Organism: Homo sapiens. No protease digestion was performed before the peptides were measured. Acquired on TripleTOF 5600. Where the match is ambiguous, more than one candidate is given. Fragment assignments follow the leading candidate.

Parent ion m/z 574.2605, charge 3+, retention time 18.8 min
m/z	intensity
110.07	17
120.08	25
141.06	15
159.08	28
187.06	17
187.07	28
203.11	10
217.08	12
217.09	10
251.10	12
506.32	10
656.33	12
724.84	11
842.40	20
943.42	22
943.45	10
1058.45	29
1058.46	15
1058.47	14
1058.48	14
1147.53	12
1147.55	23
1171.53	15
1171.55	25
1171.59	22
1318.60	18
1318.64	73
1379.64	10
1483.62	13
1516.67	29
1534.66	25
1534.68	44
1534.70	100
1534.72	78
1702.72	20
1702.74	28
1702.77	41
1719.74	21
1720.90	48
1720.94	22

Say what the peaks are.
y5 656.33; y6 +W 842.40; y7 +T 943.45; y8 +D 1058.46; y9 +L 1171.55; y10 +F 1318.60; y12 +SE 1534.70; b2 +GE 187.07; y12-H2O 1516.67; a2 159.08; immonium H 110.07; immonium F 120.08

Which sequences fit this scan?
GESEFLDTWNRETH - confident, 99%

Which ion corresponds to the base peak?
That peak, m/z 1534.70, is y12: the last 12 residues (SEFLDTWNRETH), charge 1+.

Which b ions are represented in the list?
b2.